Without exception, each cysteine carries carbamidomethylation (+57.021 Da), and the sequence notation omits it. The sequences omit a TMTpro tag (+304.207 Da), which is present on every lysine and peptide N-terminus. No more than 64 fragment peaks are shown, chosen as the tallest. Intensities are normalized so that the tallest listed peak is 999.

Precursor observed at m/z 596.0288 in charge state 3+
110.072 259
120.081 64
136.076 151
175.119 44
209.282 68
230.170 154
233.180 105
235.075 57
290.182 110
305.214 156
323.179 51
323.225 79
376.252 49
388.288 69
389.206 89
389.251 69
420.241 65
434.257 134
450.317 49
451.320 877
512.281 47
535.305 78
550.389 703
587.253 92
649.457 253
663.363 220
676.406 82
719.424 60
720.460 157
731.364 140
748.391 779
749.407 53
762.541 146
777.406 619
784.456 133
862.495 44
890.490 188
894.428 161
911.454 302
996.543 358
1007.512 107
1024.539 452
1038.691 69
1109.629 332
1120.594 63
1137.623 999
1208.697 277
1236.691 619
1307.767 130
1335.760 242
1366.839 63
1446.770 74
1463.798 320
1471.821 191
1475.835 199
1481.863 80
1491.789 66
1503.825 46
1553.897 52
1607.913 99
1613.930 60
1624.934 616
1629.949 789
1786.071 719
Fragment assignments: y1 (451.320); y2 (550.389); y3 (649.457); y4 (762.541); y6 (1038.691); y9 (1366.839); b1 (420.241); b4 (748.391); b5 (911.454); b6 (1024.539); b7 (1137.623); b8 (1236.691); b9 (1335.760); b4-NH3 (731.364); b5-NH3 (894.428); b6-NH3 (1007.512); b7-NH3 (1120.594); a6 (996.543); a7 (1109.629); a8 (1208.697); a9 (1307.767); prec (1786.071); imm. Y (136.076); whole tag (305.214)
Ranked matches:
  DRGDYILVVK: 0.99
Error: +0.0 ppm; Protein match: Filamin-A isoform X1 (FLNA, A0A9F2N943); Location: 2625-2634; Protein's organism: Python bivittatus; Observed mass: 1785.065 Da; Residues the ladder does not order: R2-D4

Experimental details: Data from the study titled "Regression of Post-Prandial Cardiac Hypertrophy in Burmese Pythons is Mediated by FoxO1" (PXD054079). The sample was taken from Python bivittatus. The peptides result from digestion with trypsin. Measurements were performed with Q Exactive HF-X as the instrument. Fragment m/z values are singly charged equivalents where a charge could be assigned, and as recorded otherwise.